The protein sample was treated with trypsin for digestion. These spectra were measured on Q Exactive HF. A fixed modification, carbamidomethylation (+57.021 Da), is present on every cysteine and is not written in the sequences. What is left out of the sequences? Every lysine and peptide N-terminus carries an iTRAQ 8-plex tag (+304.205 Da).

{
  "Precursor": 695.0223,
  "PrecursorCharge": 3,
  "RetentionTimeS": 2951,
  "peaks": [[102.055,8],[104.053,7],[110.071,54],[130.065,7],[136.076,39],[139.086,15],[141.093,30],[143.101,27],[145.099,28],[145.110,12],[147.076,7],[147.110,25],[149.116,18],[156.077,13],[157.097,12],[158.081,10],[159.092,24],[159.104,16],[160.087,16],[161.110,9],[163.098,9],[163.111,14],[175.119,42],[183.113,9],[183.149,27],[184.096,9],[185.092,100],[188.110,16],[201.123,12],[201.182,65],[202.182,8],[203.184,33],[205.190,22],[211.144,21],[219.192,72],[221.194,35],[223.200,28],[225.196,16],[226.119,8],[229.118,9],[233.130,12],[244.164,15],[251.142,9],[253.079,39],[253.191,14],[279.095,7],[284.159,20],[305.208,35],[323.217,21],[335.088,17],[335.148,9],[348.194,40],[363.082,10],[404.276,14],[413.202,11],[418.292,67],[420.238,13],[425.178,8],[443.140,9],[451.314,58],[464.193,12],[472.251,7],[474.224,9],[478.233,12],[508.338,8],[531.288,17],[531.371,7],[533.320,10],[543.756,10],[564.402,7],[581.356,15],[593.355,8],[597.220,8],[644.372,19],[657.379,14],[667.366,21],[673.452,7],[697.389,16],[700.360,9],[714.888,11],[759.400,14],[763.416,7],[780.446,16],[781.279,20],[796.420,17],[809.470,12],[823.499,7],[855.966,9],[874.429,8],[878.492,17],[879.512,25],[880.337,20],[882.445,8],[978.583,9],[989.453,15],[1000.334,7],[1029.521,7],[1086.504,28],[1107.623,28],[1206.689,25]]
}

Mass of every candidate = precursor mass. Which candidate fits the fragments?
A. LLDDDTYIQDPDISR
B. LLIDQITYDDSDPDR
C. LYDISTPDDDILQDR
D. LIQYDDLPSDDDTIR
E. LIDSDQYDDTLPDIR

The answer is C, LYDISTPDDDILQDR. Number of matched b and y ions: 4 for A, 3 for B, 11 for C, 3 for D and 3 for E.

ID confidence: firm, 99%
What each peak is: imm Y at 136.076, y1 at 175.119, b1 at 418.292, y4 at 531.288, y9++ at 543.756, b2 at 581.356, y5 at 644.372, y6 at 759.400, b4 at 809.470, y7 at 874.429, b5-H2O at 878.492, y8 at 989.453, y9 at 1086.504